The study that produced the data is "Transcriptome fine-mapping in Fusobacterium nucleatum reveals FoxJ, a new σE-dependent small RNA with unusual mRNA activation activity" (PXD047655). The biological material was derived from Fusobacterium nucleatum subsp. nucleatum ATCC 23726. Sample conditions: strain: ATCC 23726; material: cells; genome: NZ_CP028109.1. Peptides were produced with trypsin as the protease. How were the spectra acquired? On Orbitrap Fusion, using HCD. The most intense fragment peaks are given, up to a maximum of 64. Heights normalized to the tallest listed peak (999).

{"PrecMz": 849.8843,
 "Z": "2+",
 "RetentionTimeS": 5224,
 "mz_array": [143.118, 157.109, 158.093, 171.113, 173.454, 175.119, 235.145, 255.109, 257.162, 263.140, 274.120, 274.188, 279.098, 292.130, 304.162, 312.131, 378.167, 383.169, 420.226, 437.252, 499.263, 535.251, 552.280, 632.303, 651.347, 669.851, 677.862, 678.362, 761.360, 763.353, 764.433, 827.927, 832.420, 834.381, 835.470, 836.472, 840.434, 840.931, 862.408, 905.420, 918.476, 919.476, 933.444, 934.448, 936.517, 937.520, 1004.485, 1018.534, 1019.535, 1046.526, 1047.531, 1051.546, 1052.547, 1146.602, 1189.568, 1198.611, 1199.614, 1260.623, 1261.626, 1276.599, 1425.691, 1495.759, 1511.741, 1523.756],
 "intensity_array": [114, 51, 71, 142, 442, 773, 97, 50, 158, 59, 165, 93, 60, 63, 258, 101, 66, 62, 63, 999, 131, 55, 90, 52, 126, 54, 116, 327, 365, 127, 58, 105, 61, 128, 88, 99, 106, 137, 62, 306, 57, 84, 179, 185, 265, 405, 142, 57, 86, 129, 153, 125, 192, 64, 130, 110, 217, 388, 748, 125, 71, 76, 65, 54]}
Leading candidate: GSFMSGQVAAMVNDER (prob. 0.99)
Molecular formula: C69H111N21O25S2
Monoisotopic mass: 1697.7501 Da
Intensity explained: 21%
Protein match: Putative enoyl-[acyl-carrier-protein] reductase II (fabI, D5RC53)
Residues: 274-289
Precursor neutral mass: 1697.754 Da
Order taken from the database: G1-F3, G6-Q7, A10-M11, V12-D14
Peak labels: y1-H2O 157.109, y1-NH3 158.093, y1 175.119, b3-H2O 274.120, b3 292.130, y2 304.162, y5 632.303, y7 834.381, y8 905.420, y9 1004.485, y11 1189.568, y12 1276.599
Further peaks fit a co-eluting peptide: VAGDRFDTAIVDYVR (2+, m/z 848.94): b2 171.113, y2 274.188, y3 437.252, b5 499.263, y4 552.280, y5 651.347, b7 761.360, y6 764.433, y7 835.470, b8 862.408, b9 933.444, y8 936.517, b10 1046.526, y9 1051.546, y10 1198.611, b12 1260.623